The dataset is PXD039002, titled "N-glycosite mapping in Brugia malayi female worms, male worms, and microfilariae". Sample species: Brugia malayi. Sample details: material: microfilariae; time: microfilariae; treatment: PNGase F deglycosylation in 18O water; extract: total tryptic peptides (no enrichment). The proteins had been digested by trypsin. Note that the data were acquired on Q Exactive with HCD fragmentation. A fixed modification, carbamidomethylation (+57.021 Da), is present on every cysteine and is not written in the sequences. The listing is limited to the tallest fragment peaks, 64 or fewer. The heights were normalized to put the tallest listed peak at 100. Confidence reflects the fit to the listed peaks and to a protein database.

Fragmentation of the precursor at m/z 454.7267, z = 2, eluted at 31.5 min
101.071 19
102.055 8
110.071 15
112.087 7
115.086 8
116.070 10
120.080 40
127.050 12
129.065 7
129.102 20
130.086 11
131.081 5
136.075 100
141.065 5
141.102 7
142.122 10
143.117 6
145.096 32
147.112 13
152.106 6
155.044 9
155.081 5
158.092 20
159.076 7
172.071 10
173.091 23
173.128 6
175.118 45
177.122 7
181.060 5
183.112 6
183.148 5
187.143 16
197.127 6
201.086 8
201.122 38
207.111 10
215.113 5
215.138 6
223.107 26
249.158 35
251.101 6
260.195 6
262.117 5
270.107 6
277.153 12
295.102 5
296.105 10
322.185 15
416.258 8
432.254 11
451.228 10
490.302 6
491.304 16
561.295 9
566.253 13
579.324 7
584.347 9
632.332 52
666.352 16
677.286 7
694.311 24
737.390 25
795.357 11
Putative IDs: {"LTQDEFR": "very high, 99%"}
Modified residues: none; Calculated monoisotopic mass: 907.4399 Da; Precursor error: -1.2 ppm; Bond coverage: 6 of 6; Protein: Hypoxia up-regulated protein 1 (Bm5992, A0A0H5SB56); Position in protein: 772-778; Measured neutral mass: 907.439 Da; Order not fixed by the main ion series: none
Ions assigned:
101.071 19 Imm-Q
102.055 8 Imm-E
110.071 15 ?
112.087 7 Imm-R-NH3
115.086 8 ?
116.070 10 ?
120.080 40 Imm-F
127.050 12 ?
129.065 7 ?
129.102 20 ?
130.086 11 ?
131.081 5 ?
136.075 100 ?
141.065 5 ?
141.102 7 ?
142.122 10 ?
143.117 6 ?
145.096 32 ?
147.112 13 ?
152.106 6 ?
155.044 9 ?
155.081 5 ?
158.092 20 y1-NH3
159.076 7 ?
172.071 10 ?
173.091 23 ?
173.128 6 ?
175.118 45 y1
177.122 7 ?
181.060 5 ?
183.112 6 ?
183.148 5 ?
187.143 16 a2
197.127 6 b2-H2O
201.086 8 ?
201.122 38 ?
207.111 10 ?
215.113 5 ?
215.138 6 b2
223.107 26 ?
249.158 35 ?
251.101 6 ?
260.195 6 ?
262.117 5 ?
270.107 6 ?
277.153 12 ?
295.102 5 ?
296.105 10 ?
322.185 15 y2
416.258 8 ?
432.254 11 ?
451.228 10 y3
490.302 6 ?
491.304 16 ?
561.295 9 ?
566.253 13 y4
579.324 7 ?
584.347 9 ?
632.332 52 ?
666.352 16 ?
677.286 7 y5-NH3
694.311 24 y5
737.390 25 ?
795.357 11 y6